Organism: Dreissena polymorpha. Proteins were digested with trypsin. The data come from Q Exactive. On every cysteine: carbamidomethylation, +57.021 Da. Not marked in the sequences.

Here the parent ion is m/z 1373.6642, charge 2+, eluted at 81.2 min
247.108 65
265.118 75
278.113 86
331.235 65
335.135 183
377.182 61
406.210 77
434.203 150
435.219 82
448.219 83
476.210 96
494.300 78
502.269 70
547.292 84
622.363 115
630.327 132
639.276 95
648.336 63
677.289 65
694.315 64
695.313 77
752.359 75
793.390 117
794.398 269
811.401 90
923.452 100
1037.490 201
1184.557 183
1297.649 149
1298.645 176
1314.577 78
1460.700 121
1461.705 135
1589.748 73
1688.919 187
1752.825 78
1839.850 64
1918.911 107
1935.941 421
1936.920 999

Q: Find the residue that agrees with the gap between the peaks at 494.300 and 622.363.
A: The gap equals 128.063 and corresponds to glutamine (Q), which has a residue mass of 128.059.

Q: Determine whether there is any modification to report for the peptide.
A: Negative.

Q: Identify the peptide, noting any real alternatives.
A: YTIGYNVPSYQYLFNEGDQYALK
Confidence in the match: 0.90
Competing matches: none

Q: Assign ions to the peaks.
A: 247.108 b2-H2O, 265.118 b2, 278.113 int. YN, 331.235 y3, 335.135 int. GYN, 377.182 int. YNV, 434.203 int. GYNV, 435.219 b4, 448.219 int. IGYN, 494.300 y4, 622.363 y5, 639.276 int. PSYQY, 694.315 b6-H2O, 695.313 b6-NH3, 752.359 int. PSYQYL, 793.390 b7-H2O, 794.398 y7, 811.401 b7, 923.452 y8, 1037.490 y9, 1184.557 y10, 1297.649 y11, 1298.645 y11 13C, 1460.700 y12, 1461.705 y12 13C, 1918.911 y16-NH3, 1935.941 y16